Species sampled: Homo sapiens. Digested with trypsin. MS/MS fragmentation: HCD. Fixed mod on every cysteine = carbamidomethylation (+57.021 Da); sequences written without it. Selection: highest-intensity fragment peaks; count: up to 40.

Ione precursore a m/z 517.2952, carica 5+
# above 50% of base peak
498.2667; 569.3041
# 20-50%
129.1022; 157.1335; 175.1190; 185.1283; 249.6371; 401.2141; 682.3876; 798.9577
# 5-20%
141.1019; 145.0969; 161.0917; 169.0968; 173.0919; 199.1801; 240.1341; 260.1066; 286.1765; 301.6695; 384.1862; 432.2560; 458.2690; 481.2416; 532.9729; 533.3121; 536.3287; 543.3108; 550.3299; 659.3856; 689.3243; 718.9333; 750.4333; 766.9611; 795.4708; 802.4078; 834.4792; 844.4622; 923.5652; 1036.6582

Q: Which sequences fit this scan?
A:
  MQKEITALAPSTM(+15.99)KIKIIAPPER (high)

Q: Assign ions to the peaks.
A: [(498.2667, "y4"), (569.3041, "y5"), (401.2141, "y3"), (682.3876, "y6"), (249.6371, "y4^2"), (175.1190, "y1"), (157.1335, "internal-AL-CO"), (185.1283, "internal-AL"), (798.9577, "y14^2"), (795.4708, "y7"), (766.9611, "y14-CH4SO^2"), (923.5652, "y8"), (173.0919, "internal-TA"), (1036.6582, "y9"), (145.0969, "internal-TA-CO"), (260.1066, "b2"), (834.4792, "y15^2"), (750.4333, "y13^2"), (481.2416, "y4-NH3"), (533.3121, "y14^3+i"), (532.9729, "y14^3"), (384.1862, "y3-NH3"), (286.1765, "internal-ITA"), (169.0968, "internal-AP"), (141.1019, "internal-AP-CO"), (802.4078, "b7")]

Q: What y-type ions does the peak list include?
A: y1, y3, y4, y5, y6, y7, y8, y9, y13, y14 and y15.

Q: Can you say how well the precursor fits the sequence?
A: The mass error is +2.3 ppm, as the calculated m/z is 517.2940.